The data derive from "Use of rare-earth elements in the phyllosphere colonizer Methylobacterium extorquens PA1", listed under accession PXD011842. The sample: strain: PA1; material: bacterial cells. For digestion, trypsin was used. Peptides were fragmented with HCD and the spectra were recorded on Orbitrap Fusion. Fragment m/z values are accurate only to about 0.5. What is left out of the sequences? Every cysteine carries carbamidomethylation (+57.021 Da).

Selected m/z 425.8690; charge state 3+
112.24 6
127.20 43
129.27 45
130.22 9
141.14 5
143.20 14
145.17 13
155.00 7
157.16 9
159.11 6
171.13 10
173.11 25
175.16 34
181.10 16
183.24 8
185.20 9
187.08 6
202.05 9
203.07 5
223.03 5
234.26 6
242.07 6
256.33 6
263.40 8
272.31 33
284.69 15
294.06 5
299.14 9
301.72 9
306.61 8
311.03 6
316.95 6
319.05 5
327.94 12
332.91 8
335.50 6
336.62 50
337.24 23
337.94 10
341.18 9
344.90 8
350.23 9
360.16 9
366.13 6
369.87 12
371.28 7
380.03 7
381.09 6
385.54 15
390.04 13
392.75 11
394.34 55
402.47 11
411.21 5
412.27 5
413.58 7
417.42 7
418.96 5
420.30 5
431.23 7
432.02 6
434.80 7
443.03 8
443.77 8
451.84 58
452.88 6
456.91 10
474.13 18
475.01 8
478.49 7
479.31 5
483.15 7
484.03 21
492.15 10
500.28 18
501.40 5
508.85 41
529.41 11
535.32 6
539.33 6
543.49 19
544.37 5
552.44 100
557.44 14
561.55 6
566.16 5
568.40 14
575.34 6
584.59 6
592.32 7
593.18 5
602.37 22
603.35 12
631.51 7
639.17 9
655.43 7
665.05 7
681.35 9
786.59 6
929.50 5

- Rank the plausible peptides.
  GDSNDDEVLRR 99%

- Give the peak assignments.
  552.44,y9(2+)
451.84,y7(2+)
394.34,y6(2+)
336.62,y5(2+)
508.85,y8(2+)
175.16,y1
272.31,y4(2+)
173.11,b2
543.49,y4
145.17,a2
157.16,y1-18
301.72,y7(3+)
242.07,b3-18
544.37,y4+i

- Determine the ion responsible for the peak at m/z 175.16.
  You are looking at y1 at m/z 175.16, which corresponds to the last residue (R), charge 1+.

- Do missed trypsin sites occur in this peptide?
  Uncut after R10; total 1.